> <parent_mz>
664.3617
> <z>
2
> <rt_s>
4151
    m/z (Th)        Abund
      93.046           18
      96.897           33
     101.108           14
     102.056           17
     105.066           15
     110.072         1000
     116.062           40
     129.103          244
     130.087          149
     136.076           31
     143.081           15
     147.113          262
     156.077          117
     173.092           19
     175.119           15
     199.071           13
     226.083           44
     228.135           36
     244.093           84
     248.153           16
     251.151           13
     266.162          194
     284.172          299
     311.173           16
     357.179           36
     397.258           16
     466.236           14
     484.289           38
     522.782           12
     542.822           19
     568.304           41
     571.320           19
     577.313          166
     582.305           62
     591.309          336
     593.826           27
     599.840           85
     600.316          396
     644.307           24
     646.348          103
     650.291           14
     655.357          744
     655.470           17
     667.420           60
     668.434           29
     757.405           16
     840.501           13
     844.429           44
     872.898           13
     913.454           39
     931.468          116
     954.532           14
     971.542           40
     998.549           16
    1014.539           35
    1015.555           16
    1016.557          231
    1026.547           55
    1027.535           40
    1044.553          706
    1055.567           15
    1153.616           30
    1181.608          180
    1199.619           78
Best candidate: ENIMRLSSLHK
Confidence: secure, 99%
Mass error: +0.8 ppm; Backbone bonds with an ion: 9 of 10; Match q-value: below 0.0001; Measured neutral mass: 1326.709 Da
Ions assigned:
147.113  y_1
284.172  y_2
397.258  y_3
484.289  y_4
571.320  y_5
840.501  y_7
971.542  y_8
542.822  y_9++
599.840  y_10++
244.093  b_2
357.179  b_3
757.405  b_6
844.429  b_7
931.468  b_8
466.236  b_8++
1044.553  b_9
522.782  b_9++
1181.608  b_10
591.309  b_10++
129.103  y_1-H2O
130.087  y_1-NH3
266.162  y_2-H2O
954.532  y_8-NH3
226.083  b_2-H2O
913.454  b_8-H2O
1026.547  b_9-H2O
1027.535  b_9-NH3
582.305  b_10-H2O++
102.056  a_1
1016.557  a_9
1153.616  a_10
655.357  precursor-H2O++
228.135  int. NI
251.151  int. LH
101.108  Imm-K
110.072  Imm-H

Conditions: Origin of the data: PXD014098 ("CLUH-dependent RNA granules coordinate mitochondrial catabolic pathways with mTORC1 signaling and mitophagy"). In terms of species, the sample is from Mus musculus. Experimental condition: material: primary hepatocytes; genotype: liver-specific Cluh knockout. Cleaved with trypsin. The fragmentation method was HCD, and the measurements were made on Q Exactive.